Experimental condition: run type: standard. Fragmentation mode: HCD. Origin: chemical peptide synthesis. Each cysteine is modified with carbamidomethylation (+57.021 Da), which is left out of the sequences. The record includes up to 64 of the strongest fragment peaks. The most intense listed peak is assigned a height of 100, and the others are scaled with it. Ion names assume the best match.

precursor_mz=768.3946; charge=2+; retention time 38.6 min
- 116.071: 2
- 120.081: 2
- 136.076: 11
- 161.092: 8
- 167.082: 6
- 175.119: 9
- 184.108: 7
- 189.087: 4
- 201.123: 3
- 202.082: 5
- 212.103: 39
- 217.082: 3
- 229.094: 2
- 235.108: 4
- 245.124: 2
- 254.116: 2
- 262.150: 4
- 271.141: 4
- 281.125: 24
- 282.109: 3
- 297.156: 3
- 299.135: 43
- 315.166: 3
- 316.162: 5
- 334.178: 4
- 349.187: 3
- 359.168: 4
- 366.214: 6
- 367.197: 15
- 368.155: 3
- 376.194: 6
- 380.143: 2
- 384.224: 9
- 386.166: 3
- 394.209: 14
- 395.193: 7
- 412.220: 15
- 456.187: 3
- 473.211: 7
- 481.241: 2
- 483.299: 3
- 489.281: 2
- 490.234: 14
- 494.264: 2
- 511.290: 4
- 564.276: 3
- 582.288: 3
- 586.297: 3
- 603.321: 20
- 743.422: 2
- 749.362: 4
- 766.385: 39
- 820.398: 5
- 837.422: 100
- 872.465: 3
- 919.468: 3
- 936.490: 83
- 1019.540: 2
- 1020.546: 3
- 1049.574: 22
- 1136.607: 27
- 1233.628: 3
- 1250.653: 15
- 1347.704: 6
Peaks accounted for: y7 = 837.422 | y8 = 936.490 | SPN internal = 299.135 | PN internal = 212.103 | y6 = 766.385 | y10 = 1136.607 | SPN-H2O internal = 281.125 | y9 = 1049.574 | y5 = 603.321 | y11 = 1250.653 | PNSL internal = 412.220 | y4 = 490.234 | Y immonium = 136.076 | y1 = 175.119 | a2 = 161.092 | PN-CO internal = 184.108 | y4-NH3 = 473.211 | y12 = 1347.704 | y3 = 376.194 | y7-NH3 = 820.398 | NS internal = 202.082 | b2 = 189.087 | y6-NH3 = 749.362 | AY internal = 235.108 | VAY internal = 334.178 | y3-NH3 = 359.168 | y2 = 262.150 | PNSLV internal = 511.290 | y5-NH3 = 586.297 | y11-NH3 = 1233.628 | y8-NH3 = 919.468 | NSL internal = 315.166 | SPNS internal = 386.166 | NSL-H2O internal = 297.156 | b6-H2O = 582.288 | SL internal = 201.123 | y2-NH3 = 245.124 | NN internal = 229.094
Likeliest peptide: TSPNSLVAYINNSR, very high, 99%
Modifications: none
Elemental formula: C65H106N20O23
Theoretical neutral mass: 1534.7740 Da
Share of listed intensity explained: 83%
Measured neutral mass: 1534.775 Da